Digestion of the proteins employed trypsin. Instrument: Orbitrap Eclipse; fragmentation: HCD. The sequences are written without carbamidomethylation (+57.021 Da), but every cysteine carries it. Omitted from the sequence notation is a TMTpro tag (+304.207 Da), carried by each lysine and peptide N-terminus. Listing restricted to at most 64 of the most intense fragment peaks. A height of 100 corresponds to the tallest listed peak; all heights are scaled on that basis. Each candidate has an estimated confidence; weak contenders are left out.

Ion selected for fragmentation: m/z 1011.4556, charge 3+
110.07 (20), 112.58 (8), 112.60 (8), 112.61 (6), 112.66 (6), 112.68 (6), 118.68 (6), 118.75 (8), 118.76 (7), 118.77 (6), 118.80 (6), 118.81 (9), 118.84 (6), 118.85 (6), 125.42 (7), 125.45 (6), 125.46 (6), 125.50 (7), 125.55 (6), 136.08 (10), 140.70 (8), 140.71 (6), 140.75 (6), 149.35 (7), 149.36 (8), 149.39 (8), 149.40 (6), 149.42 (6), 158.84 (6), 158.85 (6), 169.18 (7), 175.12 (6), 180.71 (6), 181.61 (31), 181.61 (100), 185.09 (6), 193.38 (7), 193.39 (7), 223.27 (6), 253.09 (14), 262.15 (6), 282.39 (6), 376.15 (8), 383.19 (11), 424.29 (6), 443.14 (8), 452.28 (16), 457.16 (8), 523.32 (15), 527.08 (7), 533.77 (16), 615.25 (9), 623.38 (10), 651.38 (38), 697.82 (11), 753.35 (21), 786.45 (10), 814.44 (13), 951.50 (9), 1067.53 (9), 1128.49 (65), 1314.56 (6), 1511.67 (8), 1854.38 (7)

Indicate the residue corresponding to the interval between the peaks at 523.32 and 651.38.
Here the gap is 128.06, a match for glutamine (Q) with its residue mass of 128.06.

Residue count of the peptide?
The peptide is 23 residues long.

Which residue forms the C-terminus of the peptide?
Arginine, R.

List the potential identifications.
1) FAQYHDPDDEPVADPYDQSFESR [confident, 99%]

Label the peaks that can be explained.
imm. H (110.07), imm. Y (136.08), y1 (175.12), y2 (262.15), int. DPY (376.15), int. PVAD (383.19), a1 (424.29), int. DPDD (443.14), b1 (452.28), int. PDDE (457.16), b2 (523.32), b6 2+ (533.77), a3 (623.38), b3 (651.38), y6 (753.35), a4 (786.45), b4 (814.44), b5 (951.50), y9 (1128.49), y11 (1314.56)

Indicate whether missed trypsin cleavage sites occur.
Zero.